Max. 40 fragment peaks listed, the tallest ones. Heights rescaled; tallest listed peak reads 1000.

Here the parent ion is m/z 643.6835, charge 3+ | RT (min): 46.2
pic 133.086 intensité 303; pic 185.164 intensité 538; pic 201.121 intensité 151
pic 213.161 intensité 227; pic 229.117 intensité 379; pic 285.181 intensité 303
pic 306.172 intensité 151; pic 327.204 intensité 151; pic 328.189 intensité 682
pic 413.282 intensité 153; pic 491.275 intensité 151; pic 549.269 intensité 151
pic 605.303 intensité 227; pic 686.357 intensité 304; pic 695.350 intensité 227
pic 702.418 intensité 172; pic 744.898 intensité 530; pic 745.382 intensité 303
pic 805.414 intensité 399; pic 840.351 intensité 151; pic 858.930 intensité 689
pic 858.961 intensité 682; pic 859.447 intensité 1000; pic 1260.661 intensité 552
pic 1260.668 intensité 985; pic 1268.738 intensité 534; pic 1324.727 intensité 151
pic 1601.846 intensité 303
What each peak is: y(5) = 605.303; y(7) = 805.414; y(11) = 1260.661; y(12)(2+) = 695.350; y(13)(2+) = 744.898; y(14) = 1601.846; y(15)(2+) = 858.930; b(2) = 213.161; b(3) = 328.189; b(12) = 1324.727; y(6)-H2O = 686.357; a(2) = 185.164; int(TV) = 201.121; int(DI) = 229.117
Match: LVDIVEPTEKTVDALMR
Probability: 90%
Alternatives: nothing close
Molecular formula: C84H145N21O28S
Calculated monoisotopic mass: 1928.0289 Da
Share of listed intensity explained: 51%
Species: Escherichia coli
Precursor neutral mass: 1928.029 Da
Order taken from the database: L1-V2, P7-K10, T11-V12, D13-R17

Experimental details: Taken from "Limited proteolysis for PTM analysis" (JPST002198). Digestion enzyme: trypsin. Analysis was carried out on TripleTOF 5600.